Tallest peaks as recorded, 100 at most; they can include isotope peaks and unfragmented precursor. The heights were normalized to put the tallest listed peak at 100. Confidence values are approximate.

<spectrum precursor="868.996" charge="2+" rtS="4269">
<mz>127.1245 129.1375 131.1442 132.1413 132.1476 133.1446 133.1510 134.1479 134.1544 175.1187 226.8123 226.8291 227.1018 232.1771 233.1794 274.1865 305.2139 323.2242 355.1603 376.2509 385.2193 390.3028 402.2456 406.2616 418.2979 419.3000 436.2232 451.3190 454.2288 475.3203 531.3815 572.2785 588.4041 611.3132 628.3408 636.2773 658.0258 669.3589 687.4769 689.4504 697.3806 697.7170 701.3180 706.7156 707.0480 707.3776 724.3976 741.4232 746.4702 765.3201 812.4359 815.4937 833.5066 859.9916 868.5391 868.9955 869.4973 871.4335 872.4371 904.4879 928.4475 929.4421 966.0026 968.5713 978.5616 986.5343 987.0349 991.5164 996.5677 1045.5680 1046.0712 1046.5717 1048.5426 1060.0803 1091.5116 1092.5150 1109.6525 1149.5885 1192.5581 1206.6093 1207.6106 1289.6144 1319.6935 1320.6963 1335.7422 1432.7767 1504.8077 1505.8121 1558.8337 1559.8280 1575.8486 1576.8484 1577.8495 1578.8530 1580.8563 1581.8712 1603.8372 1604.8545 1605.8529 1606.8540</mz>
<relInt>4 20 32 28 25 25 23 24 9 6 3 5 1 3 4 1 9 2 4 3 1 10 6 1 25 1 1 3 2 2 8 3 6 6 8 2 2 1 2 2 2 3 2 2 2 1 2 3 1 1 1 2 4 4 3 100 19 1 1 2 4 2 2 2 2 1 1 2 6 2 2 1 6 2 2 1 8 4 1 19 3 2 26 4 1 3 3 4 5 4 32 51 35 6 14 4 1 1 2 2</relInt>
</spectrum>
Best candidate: [+304.2071]-IIGTGSYLPEQVR - 0.99
Formula: C72[13C]7H130N18[15N]2O23 | Monoisotopic mass: 1735.9793 Da | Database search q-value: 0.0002 | Observed mass: 1735.977 Da | Order not shown by the fragments: P9-E10
Explained peaks: 175.1187 is y1 +R | 274.1865 is y2 +V | 402.2456 is y3 +Q | 628.3408 is y5 +PE | 741.4232 is y6 +L | 904.4879 is y7 +Y | 991.5164 is y8 +S | 1048.5426 is y9 +G | 1149.5885 is y10 +T | 1206.6093 is y11 +G | 1319.6935 is y12 +I | 418.2979 is b1 +[+304.2071]-I | 531.3815 is b2 +I | 588.4041 is b3 +G | 689.4504 is b4 +T | 746.4702 is b5 +G | 833.5066 is b6 +S | 996.5677 is b7 +Y | 1109.6525 is b8 +L | 1335.7422 is b10 +PE | 385.2193 is y3-NH3 | 611.3132 is y5-NH3 | 724.3976 is y6-NH3 | 815.4937 is b6-H2O | 978.5616 is b7-H2O | 390.3028 is a1 | 968.5713 is a7 | 859.9916 is prec-H2O^2 | 868.9955 is prec^2 | 227.1018 is PE internal | 355.1603 is PEQ internal | 454.2288 is PEQV internal | 305.2139 is cleaved tag | 127.1245 is tag reporter | 129.1375 is tag reporter | 131.1442 is tag reporter | 132.1413 is tag reporter | 132.1476 is tag reporter | 133.1446 is tag reporter | 133.1510 is tag reporter | 134.1479 is tag reporter | 134.1544 is tag reporter | 419.3000 is b1 13C | 869.4973 is prec^2 13C | 1207.6106 is y11 13C | 1320.6963 is y12 13C

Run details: Digest: trypsin. Spectrometer: Orbitrap Fusion Lumos.